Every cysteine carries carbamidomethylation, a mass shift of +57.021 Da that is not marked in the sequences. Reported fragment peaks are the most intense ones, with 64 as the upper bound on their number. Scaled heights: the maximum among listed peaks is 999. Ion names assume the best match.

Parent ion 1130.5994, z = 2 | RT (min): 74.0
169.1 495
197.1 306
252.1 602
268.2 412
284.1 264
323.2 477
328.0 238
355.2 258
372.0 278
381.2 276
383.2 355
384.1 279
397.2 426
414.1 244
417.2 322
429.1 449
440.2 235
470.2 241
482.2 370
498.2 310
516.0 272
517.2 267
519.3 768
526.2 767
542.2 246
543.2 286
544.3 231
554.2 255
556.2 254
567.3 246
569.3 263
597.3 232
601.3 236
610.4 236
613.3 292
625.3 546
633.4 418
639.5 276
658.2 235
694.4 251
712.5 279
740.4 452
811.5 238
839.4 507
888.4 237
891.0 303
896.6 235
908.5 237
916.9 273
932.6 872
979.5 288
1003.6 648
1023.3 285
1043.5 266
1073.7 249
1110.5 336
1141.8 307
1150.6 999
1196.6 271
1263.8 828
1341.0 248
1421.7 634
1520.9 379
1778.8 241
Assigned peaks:
- b_2-H2O, 197.1
- y_2, 252.1
- a_3, 284.1
- y_3, 323.2
- a_4, 383.2
- b_5, 482.2
- y_5, 519.3
- y_6, 633.4
- b_7, 740.4
- a_8, 811.5
- b_8, 839.4
- b_9-H2O, 908.5
- y_9, 932.6
- b_10-H2O, 979.5
- y_10, 1003.6
- b_11, 1110.5
- y_11, 1150.6
- y_12, 1263.8
- y_14, 1421.7
- y_15, 1520.9
- y_17, 1778.8
Proposed sequence: DVPVAEEVSALFAGELNPVAPK[+8.0142] (98%)
Mods: a heavy SILAC label on K22
Formula: C96[13C]6H162N22[15N]2O33
Precursor mass error: -1.6 ppm
Explained intensity: 44%
Protein: AP-3 complex subunit delta-1 (AP3D1, O14617)
Residues: 589-610
Species: Homo sapiens
Observed mass: 2259.184 Da
Residues whose order the peaks leave open: D1-A5, S9-A10, G14-L16, P18-V19, P21-K22

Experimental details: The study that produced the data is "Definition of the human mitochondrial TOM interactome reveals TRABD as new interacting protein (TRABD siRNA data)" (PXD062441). The analysed material came from Homo sapiens. The sample: strain: HEK293 Flp-In T-REx; material: whole cell lysate; medium: SILAC DMEM high glucose with 10% dialyzed FBS; time: 72 h after siRNA transfection; silac mix: TRABD siRNA versus non-targeting siRNA. Proteolysis: trypsin. The instrument in this experiment was Orbitrap Ascend; ions were fragmented by HCD. Fragment tolerance: 0.5 m/z.